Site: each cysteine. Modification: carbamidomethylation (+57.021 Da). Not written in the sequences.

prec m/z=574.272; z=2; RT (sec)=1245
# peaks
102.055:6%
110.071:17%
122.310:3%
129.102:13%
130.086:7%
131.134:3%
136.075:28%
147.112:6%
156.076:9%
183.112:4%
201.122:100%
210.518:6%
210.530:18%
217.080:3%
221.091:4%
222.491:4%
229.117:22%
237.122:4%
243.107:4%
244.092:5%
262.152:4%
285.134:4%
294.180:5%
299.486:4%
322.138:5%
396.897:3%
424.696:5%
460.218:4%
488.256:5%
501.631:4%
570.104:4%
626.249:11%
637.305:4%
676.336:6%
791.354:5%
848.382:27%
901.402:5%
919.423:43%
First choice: DIAGDTSGHFK
How sure: secure
Also possible: none
Modifications: none
Molecular formula: C49H74N14O18
Theoretical neutral mass: 1146.5306 Da
Share of listed intensity explained: 67%
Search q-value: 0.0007
Order taken from the database: D1-I2, G4-D5, T6-S7, G8-H9
Peak assignments: 110.071 = immonium H, 129.102 = y1-H2O, 130.086 = y1-NH3, 147.112 = y1, 201.122 = a2, 217.080 = internal-DT, 229.117 = b2, 244.092 = internal-AGD, 285.134 = internal-HF, 294.180 = y2, 424.696 = y8++, 460.218 = y9++, 488.256 = y4, 676.336 = y6, 848.382 = y8, 901.402 = y9-H2O, 919.423 = y9

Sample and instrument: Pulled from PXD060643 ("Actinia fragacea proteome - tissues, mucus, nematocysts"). Sampled organism(s): Actinia fragacea. Conditions of this sample: extract: SDT buffer protein extract, trypsin digest. Protein digestion was performed with trypsin. Acquisition was done on Q Exactive HF.